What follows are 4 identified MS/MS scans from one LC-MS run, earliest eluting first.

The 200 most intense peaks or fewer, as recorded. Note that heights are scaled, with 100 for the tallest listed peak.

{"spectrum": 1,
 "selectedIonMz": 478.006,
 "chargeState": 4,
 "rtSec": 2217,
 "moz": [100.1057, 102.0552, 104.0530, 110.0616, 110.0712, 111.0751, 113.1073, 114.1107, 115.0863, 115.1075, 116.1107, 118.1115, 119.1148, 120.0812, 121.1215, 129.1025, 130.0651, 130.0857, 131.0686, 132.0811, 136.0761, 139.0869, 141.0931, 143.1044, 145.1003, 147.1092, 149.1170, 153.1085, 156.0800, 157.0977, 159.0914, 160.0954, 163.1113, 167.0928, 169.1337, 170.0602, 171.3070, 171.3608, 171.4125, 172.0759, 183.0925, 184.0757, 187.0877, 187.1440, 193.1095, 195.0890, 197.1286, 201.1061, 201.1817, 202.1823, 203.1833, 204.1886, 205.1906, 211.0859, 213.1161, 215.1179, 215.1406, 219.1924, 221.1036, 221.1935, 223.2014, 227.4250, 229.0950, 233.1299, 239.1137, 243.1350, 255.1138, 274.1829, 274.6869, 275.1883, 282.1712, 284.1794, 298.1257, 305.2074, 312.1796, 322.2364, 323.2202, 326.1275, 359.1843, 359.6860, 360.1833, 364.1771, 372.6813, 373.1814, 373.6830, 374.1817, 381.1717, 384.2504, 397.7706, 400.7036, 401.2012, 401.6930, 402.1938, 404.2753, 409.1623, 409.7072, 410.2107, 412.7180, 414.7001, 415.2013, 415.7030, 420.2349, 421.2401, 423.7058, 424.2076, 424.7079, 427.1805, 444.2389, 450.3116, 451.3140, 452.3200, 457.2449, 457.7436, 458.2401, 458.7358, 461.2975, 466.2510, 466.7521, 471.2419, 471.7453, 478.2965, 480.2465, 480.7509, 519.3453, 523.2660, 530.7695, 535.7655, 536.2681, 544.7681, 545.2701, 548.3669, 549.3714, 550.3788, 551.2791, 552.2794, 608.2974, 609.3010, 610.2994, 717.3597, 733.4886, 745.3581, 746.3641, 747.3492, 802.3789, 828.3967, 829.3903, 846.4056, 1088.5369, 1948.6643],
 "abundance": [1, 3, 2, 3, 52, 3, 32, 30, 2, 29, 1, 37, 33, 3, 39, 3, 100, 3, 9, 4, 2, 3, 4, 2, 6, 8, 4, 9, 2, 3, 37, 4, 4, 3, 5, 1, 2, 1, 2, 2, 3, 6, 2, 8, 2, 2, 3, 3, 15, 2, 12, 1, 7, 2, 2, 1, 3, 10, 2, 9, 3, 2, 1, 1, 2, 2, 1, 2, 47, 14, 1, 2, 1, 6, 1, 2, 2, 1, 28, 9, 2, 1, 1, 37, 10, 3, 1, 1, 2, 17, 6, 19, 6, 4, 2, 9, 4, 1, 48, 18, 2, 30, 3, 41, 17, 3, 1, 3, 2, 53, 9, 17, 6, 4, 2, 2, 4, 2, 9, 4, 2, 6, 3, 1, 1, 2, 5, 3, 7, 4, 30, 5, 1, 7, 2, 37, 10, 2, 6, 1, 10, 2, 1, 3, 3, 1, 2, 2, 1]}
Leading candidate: [iTRAQ8plex]-DMGHTLEWSPK[iTRAQ8plex]
Certainty: high
Modified residues: an iTRAQ 8-plex tag on the N-terminus and an iTRAQ 8-plex tag on K11 | Theoretical neutral mass: 1908.0025 Da | Backbone bonds with an ion: 9 of 10 | Order not shown by the fragments: W8-S9
Fragment matches: [(451.3140, "y1"), (110.0712, "H immonium"), (414.7001, "b5-H2O^2"), (274.6869, "y2^2"), (423.7058, "b5^2"), (121.1215, "tag reporter"), (608.2974, "b3"), (118.1115, "tag reporter"), (159.0914, "W immonium"), (373.1814, "b4^2"), (119.1148, "tag reporter"), (113.1073, "tag reporter"), (114.1107, "tag reporter"), (548.3669, "y2"), (420.2349, "b1"), (115.1075, "tag reporter"), (415.2013, "b5-H2O^2 iso1"), (424.2076, "b5^2 iso1"), (275.1883, "y2^2 iso1"), (609.3010, "b3 iso1"), (745.3581, "b4"), (373.6830, "b4^2 iso1"), (471.2419, "b6-H2O^2"), (452.3200, "y1 iso1"), (544.7681, "b7^2"), (551.2791, "b2"), (480.2465, "b6^2"), (717.3597, "a4"), (549.3714, "y2 iso1"), (535.7655, "b7-H2O^2"), (545.2701, "b7^2 iso1"), (471.7453, "b6-H2O^2 iso1"), (160.0954, "W immonium iso1"), (424.7079, "b5^2 iso2"), (111.0751, "H immonium iso1"), (536.2681, "b7-H2O^2 iso1"), (421.2401, "b1 iso1"), (480.7509, "b6^2 iso1"), (374.1817, "b4^2 iso2"), (828.3967, "b5-H2O"), (102.0552, "E immonium"), (239.1137, "int HT"), (746.3641, "b4 iso1"), (221.1036, "int HT-H2O"), (846.4056, "b5"), (415.7030, "b5-H2O^2 iso2"), (552.2794, "b2 iso1"), (1088.5369, "b7"), (610.2994, "b3 iso2"), (104.0530, "M immonium"), (326.1275, "int MGH"), (550.3788, "y2 iso2"), (116.1107, "tag reporter"), (364.1771, "b4-H2O^2")]

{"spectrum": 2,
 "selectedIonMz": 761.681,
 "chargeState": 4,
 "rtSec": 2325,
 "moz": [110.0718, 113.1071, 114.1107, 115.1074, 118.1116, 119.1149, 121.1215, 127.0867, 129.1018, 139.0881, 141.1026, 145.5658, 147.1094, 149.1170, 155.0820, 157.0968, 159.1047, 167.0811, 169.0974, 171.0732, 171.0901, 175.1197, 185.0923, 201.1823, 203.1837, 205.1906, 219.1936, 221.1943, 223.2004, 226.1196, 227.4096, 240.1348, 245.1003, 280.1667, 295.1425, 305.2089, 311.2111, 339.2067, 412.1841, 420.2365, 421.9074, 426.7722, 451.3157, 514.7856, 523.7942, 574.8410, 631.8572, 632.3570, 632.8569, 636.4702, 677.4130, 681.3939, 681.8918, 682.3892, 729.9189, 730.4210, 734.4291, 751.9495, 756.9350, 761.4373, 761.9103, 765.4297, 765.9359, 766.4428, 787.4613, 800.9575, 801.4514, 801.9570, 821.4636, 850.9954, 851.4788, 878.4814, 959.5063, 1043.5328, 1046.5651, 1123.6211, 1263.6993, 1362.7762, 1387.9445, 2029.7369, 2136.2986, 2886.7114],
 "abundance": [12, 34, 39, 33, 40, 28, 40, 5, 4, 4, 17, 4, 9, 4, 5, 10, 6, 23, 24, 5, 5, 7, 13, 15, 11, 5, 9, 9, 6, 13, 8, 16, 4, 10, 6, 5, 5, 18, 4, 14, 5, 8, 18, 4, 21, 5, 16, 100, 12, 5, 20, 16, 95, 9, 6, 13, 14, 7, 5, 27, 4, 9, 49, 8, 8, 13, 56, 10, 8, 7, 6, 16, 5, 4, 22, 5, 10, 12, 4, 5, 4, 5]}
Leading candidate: [iTRAQ8plex]-DK[iTRAQ8plex]PQADVPAAVPSLPAGSGPEK[iTRAQ8plex]
Certainty: high
Modified residues: an iTRAQ 8-plex tag on the N-terminus, an iTRAQ 8-plex tag on K2 and an iTRAQ 8-plex tag on K22 | Theoretical neutral mass: 3042.7118 Da | Backbone bonds with an ion: 15 of 21 | Order not shown by the fragments: P3-A5, P12-L14, P15-A16, P20-E21
Fragment matches: [(632.3570, "b6^2"), (681.8918, "b7^2"), (801.4514, "b10^2"), (765.9359, "b9^2"), (118.1116, "tag reporter"), (121.1215, "tag reporter"), (114.1107, "tag reporter"), (113.1071, "tag reporter"), (115.1074, "tag reporter"), (119.1149, "tag reporter"), (169.0974, "int PA"), (167.0811, "int PS-H2O"), (1046.5651, "y8"), (523.7942, "y8^2"), (677.4130, "y3"), (339.2067, "y3^2"), (451.3157, "y1"), (141.1026, "int PA-CO"), (240.1348, "int PAA"), (878.4814, "y6"), (420.2365, "b1"), (734.4291, "y4"), (185.0923, "int PS"), (730.4210, "b8^2"), (226.1196, "int PQ"), (1362.7762, "b7"), (632.8569, "b6^2 iso1"), (157.0968, "int PS-CO"), (1263.6993, "b6"), (801.9570, "b10^2 iso1"), (682.3892, "b7^2 iso1"), (426.7722, "b2^2"), (766.4428, "b9^2 iso1"), (821.4636, "y5"), (850.9954, "b11^2"), (127.0867, "int GP-CO"), (756.9350, "b9-H2O^2"), (305.2089, "cleaved tag"), (574.8410, "b5^2"), (155.0820, "int GP"), (514.7856, "y8-H2O^2")]

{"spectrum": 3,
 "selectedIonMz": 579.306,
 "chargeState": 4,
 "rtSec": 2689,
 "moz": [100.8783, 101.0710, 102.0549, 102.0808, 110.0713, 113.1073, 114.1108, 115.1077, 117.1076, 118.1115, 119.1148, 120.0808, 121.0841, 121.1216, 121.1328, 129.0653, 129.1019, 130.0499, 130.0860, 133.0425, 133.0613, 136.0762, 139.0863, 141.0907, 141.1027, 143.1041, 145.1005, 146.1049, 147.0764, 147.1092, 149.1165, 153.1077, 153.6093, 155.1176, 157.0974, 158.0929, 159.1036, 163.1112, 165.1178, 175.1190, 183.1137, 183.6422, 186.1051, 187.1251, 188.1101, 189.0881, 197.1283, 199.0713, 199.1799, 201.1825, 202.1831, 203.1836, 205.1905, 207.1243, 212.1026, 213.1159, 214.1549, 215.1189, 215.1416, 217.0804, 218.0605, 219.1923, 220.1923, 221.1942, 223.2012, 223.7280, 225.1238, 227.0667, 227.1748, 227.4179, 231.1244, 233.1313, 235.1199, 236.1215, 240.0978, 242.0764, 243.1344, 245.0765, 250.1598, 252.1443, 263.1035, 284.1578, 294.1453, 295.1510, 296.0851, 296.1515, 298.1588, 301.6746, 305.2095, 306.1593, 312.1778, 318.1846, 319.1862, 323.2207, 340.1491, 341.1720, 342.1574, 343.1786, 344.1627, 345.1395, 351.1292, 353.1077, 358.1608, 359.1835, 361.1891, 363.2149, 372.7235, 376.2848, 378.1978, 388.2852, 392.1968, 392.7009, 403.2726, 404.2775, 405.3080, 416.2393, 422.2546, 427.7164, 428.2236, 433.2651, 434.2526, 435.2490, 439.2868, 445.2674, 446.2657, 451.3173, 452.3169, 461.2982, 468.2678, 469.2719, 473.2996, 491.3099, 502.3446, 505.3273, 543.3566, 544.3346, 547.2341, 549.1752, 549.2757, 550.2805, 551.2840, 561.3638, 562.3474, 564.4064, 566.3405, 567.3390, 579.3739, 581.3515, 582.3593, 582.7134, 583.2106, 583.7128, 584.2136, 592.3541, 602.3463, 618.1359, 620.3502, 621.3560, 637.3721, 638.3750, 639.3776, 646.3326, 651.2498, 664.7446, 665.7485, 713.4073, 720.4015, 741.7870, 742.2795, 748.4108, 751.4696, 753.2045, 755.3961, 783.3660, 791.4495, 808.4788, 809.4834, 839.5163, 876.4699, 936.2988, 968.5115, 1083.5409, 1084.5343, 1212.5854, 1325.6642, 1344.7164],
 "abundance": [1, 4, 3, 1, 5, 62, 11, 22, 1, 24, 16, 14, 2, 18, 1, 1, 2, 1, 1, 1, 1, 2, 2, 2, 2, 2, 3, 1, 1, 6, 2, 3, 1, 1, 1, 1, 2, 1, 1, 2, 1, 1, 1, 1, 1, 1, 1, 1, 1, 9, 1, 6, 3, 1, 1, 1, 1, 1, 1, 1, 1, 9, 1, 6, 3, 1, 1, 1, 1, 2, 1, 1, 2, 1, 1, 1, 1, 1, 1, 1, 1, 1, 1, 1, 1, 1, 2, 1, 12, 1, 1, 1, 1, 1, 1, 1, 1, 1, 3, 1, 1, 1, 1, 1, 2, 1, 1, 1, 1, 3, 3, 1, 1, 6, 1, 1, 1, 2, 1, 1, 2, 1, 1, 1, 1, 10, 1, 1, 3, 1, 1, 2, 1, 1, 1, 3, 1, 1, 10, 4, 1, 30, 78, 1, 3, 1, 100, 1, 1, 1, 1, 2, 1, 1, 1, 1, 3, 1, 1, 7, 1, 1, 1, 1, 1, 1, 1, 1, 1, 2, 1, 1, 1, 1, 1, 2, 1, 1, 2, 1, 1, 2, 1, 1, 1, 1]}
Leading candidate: [iTRAQ8plex]-VSEQQLLEDC[Carbamidomethyl]GIGLGVHR
Certainty: fairly high
Modified residues: an iTRAQ 8-plex tag on the N-terminus and carbamidomethylation on C10 | Theoretical neutral mass: 2313.2054 Da | Backbone bonds with an ion: 16 of 17 | Order not shown by the fragments: G15-V16
Fragment matches: [(113.1073, "tag reporter"), (118.1115, "tag reporter"), (115.1077, "tag reporter"), (121.1216, "tag reporter"), (119.1148, "tag reporter"), (114.1108, "tag reporter"), (638.3750, "y6"), (404.2775, "b1"), (110.0713, "H immonium"), (101.0710, "Q immonium"), (468.2678, "y4"), (620.3502, "b3"), (102.0549, "E immonium"), (175.1190, "y1"), (808.4788, "y8"), (491.3099, "b2"), (1083.5409, "y10"), (748.4108, "b4"), (876.4699, "b5"), (473.2996, "b2-H2O"), (968.5115, "y9"), (1212.5854, "y11"), (133.0425, "C(cam) immonium"), (639.3776, "y6 iso1"), (581.3515, "y5"), (312.1778, "y2"), (602.3463, "b3-H2O"), (592.3541, "a3"), (809.4834, "y8 iso1"), (621.3560, "b3 iso1"), (158.0929, "y1-NH3"), (376.2848, "a1"), (582.3593, "y5 iso1"), (469.2719, "y4 iso1"), (117.1076, "tag reporter"), (751.4696, "y7"), (1325.6642, "y12"), (791.4495, "y8-NH3")]

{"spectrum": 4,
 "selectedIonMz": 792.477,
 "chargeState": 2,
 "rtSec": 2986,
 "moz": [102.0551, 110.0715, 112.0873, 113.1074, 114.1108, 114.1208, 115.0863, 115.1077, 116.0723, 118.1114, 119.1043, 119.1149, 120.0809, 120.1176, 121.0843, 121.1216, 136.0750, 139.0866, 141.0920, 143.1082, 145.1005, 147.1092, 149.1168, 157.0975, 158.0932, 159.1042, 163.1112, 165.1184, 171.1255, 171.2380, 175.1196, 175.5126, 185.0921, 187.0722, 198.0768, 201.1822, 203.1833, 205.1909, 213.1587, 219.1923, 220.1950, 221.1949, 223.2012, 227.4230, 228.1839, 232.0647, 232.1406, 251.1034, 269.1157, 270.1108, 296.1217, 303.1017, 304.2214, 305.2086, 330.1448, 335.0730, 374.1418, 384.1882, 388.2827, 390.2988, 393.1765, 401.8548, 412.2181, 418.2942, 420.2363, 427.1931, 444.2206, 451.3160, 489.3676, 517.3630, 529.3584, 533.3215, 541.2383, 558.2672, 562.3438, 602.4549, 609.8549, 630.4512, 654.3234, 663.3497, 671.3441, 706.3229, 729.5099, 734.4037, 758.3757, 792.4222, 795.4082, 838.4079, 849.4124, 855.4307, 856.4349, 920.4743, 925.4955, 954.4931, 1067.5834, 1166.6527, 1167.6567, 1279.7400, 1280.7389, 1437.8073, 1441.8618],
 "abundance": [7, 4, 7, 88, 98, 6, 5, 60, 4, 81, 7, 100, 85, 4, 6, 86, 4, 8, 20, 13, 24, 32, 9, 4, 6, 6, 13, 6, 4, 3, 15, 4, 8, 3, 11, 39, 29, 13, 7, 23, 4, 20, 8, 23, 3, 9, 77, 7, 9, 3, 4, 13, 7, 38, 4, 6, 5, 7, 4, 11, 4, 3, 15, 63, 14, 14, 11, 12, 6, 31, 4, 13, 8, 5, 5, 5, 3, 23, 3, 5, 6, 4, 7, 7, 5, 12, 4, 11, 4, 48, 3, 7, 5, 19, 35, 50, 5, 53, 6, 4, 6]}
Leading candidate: [iTRAQ8plex]-IVIVPSLNPDGR
Certainty: high
Modified residues: an iTRAQ 8-plex tag on the N-terminus | Theoretical neutral mass: 1582.9349 Da | Backbone bonds with an ion: 10 of 11 | Order not shown by the fragments: P9-D10
Fragment matches: [(119.1149, "tag reporter"), (114.1108, "tag reporter"), (113.1074, "tag reporter"), (121.1216, "tag reporter"), (118.1114, "tag reporter"), (232.1406, "y2"), (418.2942, "b1"), (115.1077, "tag reporter"), (1166.6527, "y11"), (855.4307, "y8"), (1067.5834, "y10"), (517.3630, "b2"), (630.4512, "b3"), (954.4931, "y9"), (175.1196, "y1"), (412.2181, "int PSLN"), (427.1931, "y4-NH3"), (444.2206, "y4"), (838.4079, "y8-NH3"), (390.2988, "a1"), (185.0921, "int PS"), (541.2383, "y5-NH3"), (112.0873, "R-NH3 immonium"), (119.1043, "tag reporter"), (213.1587, "int VI"), (729.5099, "b4"), (671.3441, "y6"), (114.1208, "tag reporter"), (489.3676, "a2"), (158.0932, "y1-NH3"), (758.3757, "y7"), (1167.6567, "y11 iso1"), (602.4549, "a3"), (558.2672, "y5"), (157.0975, "int PS-CO"), (330.1448, "y3-NH3"), (120.1176, "tag reporter"), (856.4349, "y8 iso1"), (654.3234, "y6-NH3")]

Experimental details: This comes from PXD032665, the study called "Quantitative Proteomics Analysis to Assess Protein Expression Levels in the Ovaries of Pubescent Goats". The biological material was derived from Capra hircus. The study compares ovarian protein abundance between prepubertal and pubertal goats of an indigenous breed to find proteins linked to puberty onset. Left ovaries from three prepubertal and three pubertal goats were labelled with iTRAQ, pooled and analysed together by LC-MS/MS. The sample: strain: Anhui white goat; material: ovary; itraq mix: prepubertal and pubertal ovaries. The digestion used trypsin. These spectra were measured on Q Exactive HF.